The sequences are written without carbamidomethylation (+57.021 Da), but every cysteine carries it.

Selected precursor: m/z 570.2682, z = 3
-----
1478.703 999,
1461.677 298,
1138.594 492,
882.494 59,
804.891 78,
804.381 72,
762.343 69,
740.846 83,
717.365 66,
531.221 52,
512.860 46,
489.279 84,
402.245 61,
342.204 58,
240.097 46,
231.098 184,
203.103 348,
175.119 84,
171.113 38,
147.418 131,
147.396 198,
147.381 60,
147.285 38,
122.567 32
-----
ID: TEFDREVDNNSINR, strong, 90%
Modified residues: none
Mass error: +0.9 ppm
Cleavages seen: 6 of 13
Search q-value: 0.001
Source protein: Phosphotransferase (LOC113497947, A0A7E5VZ12)
Protein's organism: Trichoplusia ni
Neutral mass: 1707.783 Da
Residues the ladder does not order: F3-D8, I12-N13
Matched peaks:
y1 175.12
y3 402.25
y4 489.28
y6 717.37
y12 1478.70
y13(2+) 804.38
b2 231.10
y12-17 1461.68
a2 203.10

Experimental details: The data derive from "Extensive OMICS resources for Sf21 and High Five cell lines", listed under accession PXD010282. Species listed for the study: Spodoptera frugiperda and Trichoplusia ni. Enzyme used for proteolysis: trypsin. Charge deconvolution was applied to those fragments whose charge was readable.